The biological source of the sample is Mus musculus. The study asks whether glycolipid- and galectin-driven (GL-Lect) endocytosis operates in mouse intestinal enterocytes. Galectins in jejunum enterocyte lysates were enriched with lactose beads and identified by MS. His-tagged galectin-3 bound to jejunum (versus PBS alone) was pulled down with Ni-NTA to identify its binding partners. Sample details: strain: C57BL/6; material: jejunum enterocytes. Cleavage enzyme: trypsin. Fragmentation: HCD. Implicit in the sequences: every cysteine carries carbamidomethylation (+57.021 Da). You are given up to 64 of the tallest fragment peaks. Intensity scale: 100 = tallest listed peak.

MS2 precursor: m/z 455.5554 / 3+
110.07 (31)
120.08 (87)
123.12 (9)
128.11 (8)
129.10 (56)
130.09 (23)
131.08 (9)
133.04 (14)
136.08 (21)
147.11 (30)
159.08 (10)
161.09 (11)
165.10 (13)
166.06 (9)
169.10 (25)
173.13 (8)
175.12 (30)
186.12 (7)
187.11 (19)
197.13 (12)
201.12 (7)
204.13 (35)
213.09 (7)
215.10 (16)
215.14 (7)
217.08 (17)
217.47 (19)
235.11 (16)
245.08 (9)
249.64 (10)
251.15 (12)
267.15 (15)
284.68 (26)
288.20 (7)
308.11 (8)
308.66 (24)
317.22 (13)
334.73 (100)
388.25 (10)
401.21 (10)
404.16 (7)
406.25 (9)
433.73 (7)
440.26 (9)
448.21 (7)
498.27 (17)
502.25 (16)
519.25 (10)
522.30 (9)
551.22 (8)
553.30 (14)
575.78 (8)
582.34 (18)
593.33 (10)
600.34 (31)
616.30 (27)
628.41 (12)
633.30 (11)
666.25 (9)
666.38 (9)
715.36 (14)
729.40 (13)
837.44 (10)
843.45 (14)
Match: VDFCKDPDAIGK
Conf.: confident, 99%
PTMs: only the fixed ones
Error: +0.1 ppm
Explained intensity: 37%
Cleavages seen: 10 of 11
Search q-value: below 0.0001
From protein: Caspase-6 (Casp6, O08738)
Observed mass: 1363.644 Da
Stretches of unproven order: P7-D8
What each peak is:
* 120.08 = imm. F
* 129.10 = y1-H2O
* 130.09 = y1-NH3
* 133.04 = imm. C(cam)
* 147.11 = y1
* 186.12 = y2-H2O
* 187.11 = a2
* 204.13 = y2
* 215.10 = b2
* 317.22 = y3
* 388.25 = y4
* 404.16 = CKD internal
* 502.25 = y9²⁺
* 575.78 = y10²⁺
* 600.34 = y6
* 633.30 = y11²⁺
* 715.36 = y7
* 843.45 = y8